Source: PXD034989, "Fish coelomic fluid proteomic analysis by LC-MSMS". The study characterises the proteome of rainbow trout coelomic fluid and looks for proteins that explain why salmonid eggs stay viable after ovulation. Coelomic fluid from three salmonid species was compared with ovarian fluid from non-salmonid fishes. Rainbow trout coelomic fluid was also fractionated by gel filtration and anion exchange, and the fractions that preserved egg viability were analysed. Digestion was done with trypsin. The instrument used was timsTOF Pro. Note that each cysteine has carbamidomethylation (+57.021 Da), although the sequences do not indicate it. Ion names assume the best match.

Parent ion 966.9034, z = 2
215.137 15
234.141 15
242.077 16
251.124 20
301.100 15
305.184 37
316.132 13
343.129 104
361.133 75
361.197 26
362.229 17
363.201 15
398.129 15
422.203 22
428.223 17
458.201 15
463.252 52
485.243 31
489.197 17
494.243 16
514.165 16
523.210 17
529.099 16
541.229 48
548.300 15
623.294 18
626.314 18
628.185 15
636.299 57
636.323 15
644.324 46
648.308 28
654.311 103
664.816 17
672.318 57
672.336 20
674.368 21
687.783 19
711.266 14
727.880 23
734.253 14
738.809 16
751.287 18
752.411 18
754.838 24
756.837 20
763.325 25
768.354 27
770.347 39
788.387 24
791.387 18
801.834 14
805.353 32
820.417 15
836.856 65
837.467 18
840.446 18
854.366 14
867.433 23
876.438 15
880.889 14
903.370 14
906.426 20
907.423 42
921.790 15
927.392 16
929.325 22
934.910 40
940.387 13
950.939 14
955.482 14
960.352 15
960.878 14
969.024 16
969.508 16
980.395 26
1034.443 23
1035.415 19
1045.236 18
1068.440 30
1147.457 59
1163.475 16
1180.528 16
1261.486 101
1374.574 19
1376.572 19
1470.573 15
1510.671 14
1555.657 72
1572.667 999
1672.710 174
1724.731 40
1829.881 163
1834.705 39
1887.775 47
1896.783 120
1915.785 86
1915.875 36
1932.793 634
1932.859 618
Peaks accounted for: [(1572.667, "y14"), (1932.793, "p"), (343.129, "b4-H2O"), (654.311, "b7-H2O"), (1261.486, "y11"), (361.133, "b4"), (1555.657, "y14-NH3"), (672.318, "b7"), (463.252, "y5"), (541.229, "b6-H2O"), (644.324, "a7"), (934.910, "p-CH4SO++"), (770.347, "y7"), (305.184, "y3"), (1374.574, "y12"), (687.783, "y12++"), (623.294, "y6"), (1163.475, "b11"), (242.077, "b3-H2O"), (234.141, "y2"), (1470.573, "b13"), (880.889, "y16++")]
ID: DGSTPTIDDNM(+15.99)FCTGASK (99%)
Elemental formula: C77H121N21O33S2
Calculated mass: 1931.7877 Da
Source protein: Haptoglobin-like (hp, A0A674E0A9)
Location: 218-235
Precursor neutral mass: 1931.792 Da
Residues whose order the peaks leave open: D1-G2, S3-T4, P5-T6, D8-M11, T14-G15, S17-K18